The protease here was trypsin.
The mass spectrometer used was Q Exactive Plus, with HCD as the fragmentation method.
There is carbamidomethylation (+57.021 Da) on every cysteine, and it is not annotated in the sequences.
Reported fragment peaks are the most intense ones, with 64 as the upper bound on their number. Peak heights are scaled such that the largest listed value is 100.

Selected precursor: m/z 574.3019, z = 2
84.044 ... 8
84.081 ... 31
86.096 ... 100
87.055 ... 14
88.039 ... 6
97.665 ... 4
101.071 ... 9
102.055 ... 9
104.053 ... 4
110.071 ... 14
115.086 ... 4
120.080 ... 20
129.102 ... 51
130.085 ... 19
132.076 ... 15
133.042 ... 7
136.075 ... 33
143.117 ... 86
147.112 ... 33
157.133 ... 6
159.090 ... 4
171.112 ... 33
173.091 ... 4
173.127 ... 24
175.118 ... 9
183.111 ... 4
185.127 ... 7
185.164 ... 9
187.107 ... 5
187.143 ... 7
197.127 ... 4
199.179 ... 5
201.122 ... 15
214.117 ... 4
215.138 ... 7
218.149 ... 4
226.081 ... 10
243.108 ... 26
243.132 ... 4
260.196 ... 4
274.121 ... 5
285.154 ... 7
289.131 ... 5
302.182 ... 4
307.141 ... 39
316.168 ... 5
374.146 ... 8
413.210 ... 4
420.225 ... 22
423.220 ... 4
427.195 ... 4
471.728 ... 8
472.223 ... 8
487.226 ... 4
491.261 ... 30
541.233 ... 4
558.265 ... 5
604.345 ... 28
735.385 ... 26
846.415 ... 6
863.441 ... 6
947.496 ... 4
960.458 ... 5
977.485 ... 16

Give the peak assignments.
[(86.10, "imm L/I"), (143.12, "a2"), (129.10, "y1-H2O"), (307.14, "y2"), (147.11, "y1"), (171.11, "b2"), (84.08, "imm K-NH3"), (491.26, "y4"), (604.35, "y5"), (243.11, "NQ internal"), (735.39, "y6"), (420.23, "y3"), (130.09, "y1-NH3"), (977.49, "y8"), (87.06, "imm N"), (101.07, "imm Q"), (84.04, "imm Q-NH3"), (374.15, "NQM internal"), (285.15, "b3"), (133.04, "imm C(cam)"), (185.13, "LA internal"), (846.42, "y7-NH3"), (863.44, "y7"), (157.13, "LA-CO internal"), (960.46, "y8-NH3"), (274.12, "LC internal"), (289.13, "y2-H2O"), (316.17, "MLA internal"), (104.05, "imm M"), (413.21, "b4"), (214.12, "VN internal")]

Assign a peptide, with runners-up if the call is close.
AVNQMLALCK
Estimated probability: 99%

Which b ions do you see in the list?
b2, b3 and b4.

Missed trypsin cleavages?
Missed cleavages: none.